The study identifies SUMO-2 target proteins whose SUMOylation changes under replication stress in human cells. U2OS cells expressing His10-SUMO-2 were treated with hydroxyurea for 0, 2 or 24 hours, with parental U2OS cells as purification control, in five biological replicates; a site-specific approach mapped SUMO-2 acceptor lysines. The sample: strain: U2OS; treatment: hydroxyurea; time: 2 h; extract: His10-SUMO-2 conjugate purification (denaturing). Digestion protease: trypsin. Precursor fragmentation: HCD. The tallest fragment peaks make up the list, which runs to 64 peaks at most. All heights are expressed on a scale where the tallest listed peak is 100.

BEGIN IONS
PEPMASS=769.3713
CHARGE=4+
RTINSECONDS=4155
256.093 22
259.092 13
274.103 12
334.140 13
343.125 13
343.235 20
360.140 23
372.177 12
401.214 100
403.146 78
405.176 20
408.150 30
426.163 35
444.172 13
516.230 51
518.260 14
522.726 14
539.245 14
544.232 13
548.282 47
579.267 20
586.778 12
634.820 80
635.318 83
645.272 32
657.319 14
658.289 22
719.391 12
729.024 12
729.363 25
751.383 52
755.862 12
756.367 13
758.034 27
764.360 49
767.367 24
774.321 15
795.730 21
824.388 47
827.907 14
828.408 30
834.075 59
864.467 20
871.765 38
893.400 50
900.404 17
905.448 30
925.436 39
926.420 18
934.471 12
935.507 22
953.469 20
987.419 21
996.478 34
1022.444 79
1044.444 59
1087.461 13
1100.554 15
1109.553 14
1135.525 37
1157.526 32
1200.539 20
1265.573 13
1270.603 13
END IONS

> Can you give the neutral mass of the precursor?
Using (m/z − 1.00728) × 4, the mass is 3073.456 Da.

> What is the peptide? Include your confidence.
ESGSTLDLSGSRETPSSILLGSNQGSDHSR, very high

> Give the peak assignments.
256.093 b3-H2O; 274.103 b3; 343.125 b4-H2O; 444.172 b5-H2O; 522.726 y10++; 579.267 y11++; 586.778 b12-H2O++; 658.289 y6; 729.024 y21+++; 729.363 y21+++ M+1; 758.034 y22+++; 795.730 y23+++; 827.907 y16++; 834.075 y24+++; 871.765 y25+++; 905.448 y26+++; 953.469 y28+++; 987.419 y9; 1044.444 y10; 1157.526 y11; 1270.603 y12

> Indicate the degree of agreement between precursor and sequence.
From the calculated m/z, 769.3710, an error of +0.4 ppm follows.

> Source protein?
MYND-type zinc finger-containing chromatin reader ZMYND8 (ZMYND8, Q9ULU4), residues 1116 to 1145.

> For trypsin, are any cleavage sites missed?
Missed sites: 1, after R12.